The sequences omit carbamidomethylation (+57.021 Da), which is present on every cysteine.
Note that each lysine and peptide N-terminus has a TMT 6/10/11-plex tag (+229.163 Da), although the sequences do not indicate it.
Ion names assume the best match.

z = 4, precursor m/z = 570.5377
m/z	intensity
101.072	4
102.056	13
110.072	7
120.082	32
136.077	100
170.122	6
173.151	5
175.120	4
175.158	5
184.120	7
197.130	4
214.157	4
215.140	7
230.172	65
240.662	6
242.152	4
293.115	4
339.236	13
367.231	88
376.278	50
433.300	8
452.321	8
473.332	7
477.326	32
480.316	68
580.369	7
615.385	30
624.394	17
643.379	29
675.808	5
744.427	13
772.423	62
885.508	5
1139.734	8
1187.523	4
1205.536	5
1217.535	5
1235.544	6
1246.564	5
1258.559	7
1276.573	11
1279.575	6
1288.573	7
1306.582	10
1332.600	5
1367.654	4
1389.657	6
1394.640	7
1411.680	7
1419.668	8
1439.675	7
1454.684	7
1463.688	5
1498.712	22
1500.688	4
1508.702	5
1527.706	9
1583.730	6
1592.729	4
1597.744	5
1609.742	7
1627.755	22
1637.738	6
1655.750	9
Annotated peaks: imm(Q) = 101.07 | imm(E) = 102.06 | imm(H) = 110.07 | imm(F) = 120.08 | imm(Y) = 136.08 | b1 2+ = 184.12 | cleaved tag = 230.17 | b2 2+ = 240.66 | YE internal = 293.12 | a1 = 339.24 | b1 = 367.23 | y1 = 376.28 | a2 = 452.32 | y2 = 477.33 | b2 = 480.32 | a3 = 615.39 | y3 = 624.39 | b3 = 643.38 | a4 = 744.43 | b4 = 772.42 | b5 = 885.51 | y9-NH3 = 1306.58 | y10 = 1394.64 | a10 = 1411.68 | b10 = 1439.68 | b11-H2O = 1508.70 | a12 = 1627.76 | b12-H2O = 1637.74 | b12 = 1655.75
Sequence: HLYEIASETQSEFTK with a calcium ion in place of two protons (+37.947 Da); the site is not settled 90%
Source protein: Phasin (phaP1, Q0KBV4) | Protein positions: 85-99

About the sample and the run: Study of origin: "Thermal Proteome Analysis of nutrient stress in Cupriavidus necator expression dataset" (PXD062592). Sample source (organism): Cupriavidus necator H16. Conditions of this sample: strain: H16; material: cells. The protein sample was treated with trypsin for digestion. For these measurements the instrument was Q Exactive. The software merged each recognised isotope cluster into one peak at charge 1.